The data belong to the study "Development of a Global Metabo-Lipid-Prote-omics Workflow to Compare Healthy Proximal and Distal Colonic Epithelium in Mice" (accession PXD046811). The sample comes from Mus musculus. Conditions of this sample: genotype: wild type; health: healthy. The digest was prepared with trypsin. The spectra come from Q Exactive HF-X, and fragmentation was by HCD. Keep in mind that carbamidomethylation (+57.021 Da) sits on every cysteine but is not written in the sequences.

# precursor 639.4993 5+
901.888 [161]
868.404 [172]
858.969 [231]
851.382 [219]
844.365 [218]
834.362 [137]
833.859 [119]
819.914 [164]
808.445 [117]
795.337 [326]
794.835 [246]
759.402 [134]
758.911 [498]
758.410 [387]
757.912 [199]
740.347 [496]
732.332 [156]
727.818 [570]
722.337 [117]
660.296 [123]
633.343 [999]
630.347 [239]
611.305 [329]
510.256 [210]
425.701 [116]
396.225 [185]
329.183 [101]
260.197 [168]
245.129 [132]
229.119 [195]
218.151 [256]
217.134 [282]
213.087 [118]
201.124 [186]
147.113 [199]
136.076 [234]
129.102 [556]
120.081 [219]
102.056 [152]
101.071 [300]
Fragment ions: [(101.071, "Q immonium"), (102.056, "E immonium"), (120.081, "F immonium"), (129.102, "y1-H2O+"), (136.076, "Y immonium"), (147.113, "y1+"), (201.124, "y2-NH3+"), (218.151, "y2+"), (329.183, "y3-H2O+"), (425.701, "y7-H2O++"), (510.256, "y4+"), (611.305, "y5+"), (660.296, "b5+"), (722.337, "y6-H2O+"), (727.818, "b12++"), (740.347, "y6+"), (833.859, "b14++"), (834.362, "b14++ M+1"), (851.382, "y7-NH3+"), (868.404, "y7+")]
Candidates, best first:
1. CKLEEMGFKDTDPDSKPFSLQETYEAK, highly likely
Modifications: only the fixed ones
Chemical formula: C139H213N33O49S2
Monoisotopic mass: 3192.4631 Da
Precursor error: -0.9 ppm
Matched intensity: 48%
Bonds covered: 9 of 26
Precursor neutral mass: 3192.460 Da